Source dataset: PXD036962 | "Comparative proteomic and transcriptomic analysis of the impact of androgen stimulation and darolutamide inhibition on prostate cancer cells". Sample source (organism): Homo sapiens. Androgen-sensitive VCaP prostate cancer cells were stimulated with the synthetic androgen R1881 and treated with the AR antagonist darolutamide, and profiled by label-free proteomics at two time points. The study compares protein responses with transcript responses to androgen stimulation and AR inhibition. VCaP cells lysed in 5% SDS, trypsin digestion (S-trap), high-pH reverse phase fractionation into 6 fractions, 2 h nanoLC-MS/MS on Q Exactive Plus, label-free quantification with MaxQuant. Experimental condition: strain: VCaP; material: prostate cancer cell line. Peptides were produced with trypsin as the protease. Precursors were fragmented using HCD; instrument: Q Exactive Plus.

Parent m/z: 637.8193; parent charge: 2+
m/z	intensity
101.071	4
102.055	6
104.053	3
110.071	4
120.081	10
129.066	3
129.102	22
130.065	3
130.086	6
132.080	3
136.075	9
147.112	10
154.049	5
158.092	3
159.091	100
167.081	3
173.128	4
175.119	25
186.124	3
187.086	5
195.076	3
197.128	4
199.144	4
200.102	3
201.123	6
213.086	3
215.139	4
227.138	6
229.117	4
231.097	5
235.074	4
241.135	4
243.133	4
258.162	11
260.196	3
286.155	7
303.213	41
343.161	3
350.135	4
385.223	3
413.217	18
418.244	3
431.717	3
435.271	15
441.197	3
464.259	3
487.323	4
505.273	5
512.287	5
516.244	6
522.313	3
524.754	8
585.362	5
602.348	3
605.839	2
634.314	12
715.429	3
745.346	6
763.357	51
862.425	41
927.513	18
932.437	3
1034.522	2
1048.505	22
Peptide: [Formyl]-VVWVEESDKR - 85%; else anything else - 15%
Precursor error: -4.9 ppm | Share of listed intensity explained: 66% | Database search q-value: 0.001 | Protein's organism: Homo sapiens | Residues whose order the peaks leave open: V1-V2
Assigned peaks:
m/z 159.091: imm W
m/z 763.357: y6
m/z 303.213: y2
m/z 862.425: y7
m/z 175.119: y1
m/z 1048.505: y8
m/z 413.217: b3
m/z 634.314: y5
m/z 258.162: int VW-CO
m/z 524.754: y8^2+
m/z 286.155: int VW
m/z 201.123: int VE-CO
m/z 227.138: b2
m/z 102.055: imm E
m/z 745.346: y6-H2O
m/z 516.244: y8-NH3^2+
m/z 505.273: y4
m/z 512.287: b4
m/z 229.117: int VE
m/z 199.144: a2
m/z 431.717: y7^2+
m/z 385.223: a3
m/z 418.244: y3
m/z 158.092: y1-NH3